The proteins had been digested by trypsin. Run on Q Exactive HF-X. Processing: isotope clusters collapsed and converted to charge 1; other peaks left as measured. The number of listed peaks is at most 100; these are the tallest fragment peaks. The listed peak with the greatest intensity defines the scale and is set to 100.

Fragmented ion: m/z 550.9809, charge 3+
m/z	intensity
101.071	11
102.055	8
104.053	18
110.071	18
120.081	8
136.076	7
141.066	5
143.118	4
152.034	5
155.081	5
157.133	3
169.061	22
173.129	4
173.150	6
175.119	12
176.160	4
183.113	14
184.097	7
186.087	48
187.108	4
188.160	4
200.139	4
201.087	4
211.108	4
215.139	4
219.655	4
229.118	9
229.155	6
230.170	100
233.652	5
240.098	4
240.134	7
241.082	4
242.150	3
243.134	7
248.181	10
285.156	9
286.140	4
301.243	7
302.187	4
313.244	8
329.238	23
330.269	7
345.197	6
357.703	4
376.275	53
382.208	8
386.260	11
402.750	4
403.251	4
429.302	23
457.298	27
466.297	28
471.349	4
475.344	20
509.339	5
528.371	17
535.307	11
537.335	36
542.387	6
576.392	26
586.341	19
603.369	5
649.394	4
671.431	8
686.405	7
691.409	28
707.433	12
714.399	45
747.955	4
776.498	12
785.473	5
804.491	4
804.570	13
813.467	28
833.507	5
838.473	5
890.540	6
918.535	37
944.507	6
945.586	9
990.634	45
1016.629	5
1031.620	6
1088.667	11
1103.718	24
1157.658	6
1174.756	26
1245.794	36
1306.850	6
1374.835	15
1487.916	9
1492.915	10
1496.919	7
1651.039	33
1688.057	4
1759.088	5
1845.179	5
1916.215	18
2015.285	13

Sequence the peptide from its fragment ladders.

With m/z 550.9809 and charge 3+, the precursor has a neutral mass of 1649.921 Da.

y series from the C-terminal end, starting value H2O + H+ (19.018):
y1 376.275: +357.257 = K(+229.16)
y2 475.344: +99.069 = V
y3 576.392: +101.048 = T
y4 707.433: +131.041 = M
y5 838.473: +131.040 = M
End of the y ladder to MH+: 812.46 = an unassigned stretch

b ladder, read from the N-terminal end, beginning with a proton (1.007):
b1 329.238: +328.231 = V with the terminal +229.16
b2 457.298: +128.060 = Q
b3 586.341: +129.043 = E
b4 714.399: +128.058 = Q
b5 813.467: +99.068 = V
b6 944.507: +131.040 = M

The spectrum is assigned to [TMT6plex]-VQEQVMMTVK[TMT6plex], calculated mass 1649.925 Da.

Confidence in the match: confident, 99%
Identified fragments: immonium Q at 101.071; immonium E at 102.055; immonium M at 104.053; cleaved tag at 230.170; a_1 at 301.243; b_1 at 329.238; y_1 at 376.275; a_2 at 429.302; b_2 at 457.298; y_2 at 475.344; y_3 at 576.392; b_3 at 586.341; a_4 at 686.405; y_4 at 707.433; b_4 at 714.399; a_5 at 785.473; b_5 at 813.467; y_5 at 838.473; b_6 at 944.507